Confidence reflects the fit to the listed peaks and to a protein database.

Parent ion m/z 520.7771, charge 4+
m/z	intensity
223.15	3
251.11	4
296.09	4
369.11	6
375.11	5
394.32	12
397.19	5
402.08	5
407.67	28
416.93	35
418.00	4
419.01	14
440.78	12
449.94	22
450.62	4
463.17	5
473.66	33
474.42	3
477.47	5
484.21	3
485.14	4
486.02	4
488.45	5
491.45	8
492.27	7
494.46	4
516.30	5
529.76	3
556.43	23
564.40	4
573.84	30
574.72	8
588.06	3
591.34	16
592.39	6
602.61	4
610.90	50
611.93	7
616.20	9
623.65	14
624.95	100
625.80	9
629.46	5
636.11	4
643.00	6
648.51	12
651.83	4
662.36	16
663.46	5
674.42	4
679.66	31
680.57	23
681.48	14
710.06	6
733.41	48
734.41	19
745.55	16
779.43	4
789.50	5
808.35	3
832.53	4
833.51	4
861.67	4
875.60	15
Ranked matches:
1. HIYREHFQHVAAPYIAK, probability 0.99
Modified residues: none
Formula: C98H142N28O23
Calculated monoisotopic mass: 2079.0803 Da
Mass error: -0.5 ppm
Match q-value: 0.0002
Organism: Homo sapiens
Measured neutral mass: 2079.079 Da
Marked peaks:
624.95: b9++
610.90: y15+++
733.41: y7
416.93: y8++
473.66: b11+++
556.43: b8++ or y14+++
449.94: b10+++
734.41: y7 M+1
591.34: y5
662.36: y6
745.55: b12++
875.60: b14++
419.01: b6++
648.51: y16+++
592.39: y5 M+1
663.46: y6 M+1
251.11: b2
832.53: y8
674.42: b10++
223.15: a2

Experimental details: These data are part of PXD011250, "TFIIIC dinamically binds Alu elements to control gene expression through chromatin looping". The biological source of the sample is Homo sapiens. The sample: extract: chromatin immunoprecipitation, on-bead tryptic digest. Enzyme used for proteolysis: trypsin. The peptide ions were fragmented by CID; the mass spectrometer was LTQ Orbitrap Velos. The fragment scans are low resolution (about ±0.5 m/z).